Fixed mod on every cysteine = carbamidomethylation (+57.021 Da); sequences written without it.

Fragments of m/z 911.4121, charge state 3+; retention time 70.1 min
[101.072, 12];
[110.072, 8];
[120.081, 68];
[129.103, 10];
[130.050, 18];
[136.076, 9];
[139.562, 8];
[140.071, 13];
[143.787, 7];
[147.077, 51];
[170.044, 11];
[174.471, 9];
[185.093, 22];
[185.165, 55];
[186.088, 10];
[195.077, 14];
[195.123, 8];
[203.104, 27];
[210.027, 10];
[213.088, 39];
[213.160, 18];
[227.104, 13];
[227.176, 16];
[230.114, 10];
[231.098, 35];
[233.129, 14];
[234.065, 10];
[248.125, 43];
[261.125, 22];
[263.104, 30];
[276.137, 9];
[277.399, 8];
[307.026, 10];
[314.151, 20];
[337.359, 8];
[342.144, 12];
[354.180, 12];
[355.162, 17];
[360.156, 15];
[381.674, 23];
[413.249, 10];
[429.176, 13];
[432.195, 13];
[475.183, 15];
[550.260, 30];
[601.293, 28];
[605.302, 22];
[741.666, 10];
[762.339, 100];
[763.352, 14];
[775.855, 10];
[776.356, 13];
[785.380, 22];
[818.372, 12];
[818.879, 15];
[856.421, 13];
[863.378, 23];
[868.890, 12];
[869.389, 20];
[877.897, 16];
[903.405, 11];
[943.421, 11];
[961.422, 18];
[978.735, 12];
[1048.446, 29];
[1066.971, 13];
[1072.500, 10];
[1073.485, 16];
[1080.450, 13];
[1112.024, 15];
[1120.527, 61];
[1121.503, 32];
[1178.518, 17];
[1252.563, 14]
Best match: ETFDPEQIHPFQSQGQTPDGSSGSR
P(correct): 90%
Matched intensity: 38%
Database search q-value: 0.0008
Order taken from the database: E1-T2, F3-D4, P5-H9, P10-Q16, P18-D19, G20-R25
Peak labels:
y8: 762.339
imm(F): 120.081
y21^2+: 1120.527
b2-H2O: 213.088
b2: 231.098
y6: 550.260
a2: 203.104
y8^2+: 381.674
y9: 863.378
PEQIH internal: 605.302
PEQ internal: 355.162
y17-H2O^2+: 877.897
y16^2+ isotope: 818.879
b4-H2O: 475.183
b3-H2O: 360.156
y9^2+: 432.195
imm(Q): 101.072
y16^2+: 818.372
imm(H): 110.072

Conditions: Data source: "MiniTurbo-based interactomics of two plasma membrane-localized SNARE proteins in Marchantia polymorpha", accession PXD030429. The analysed material came from Marchantia polymorpha. The study sets up miniTurbo-based proximity biotin labelling in the liverwort Marchantia polymorpha, using the plasma membrane SNARE proteins MpSYP12A and MpSYP13B as baits. Streptavidin pulldowns are compared with a Myc co-immunoprecipitation approach to identify candidate interactors of each SNARE. Proteins were cut into peptides with trypsin. Recorded with HCD fragmentation (instrument: Q Exactive).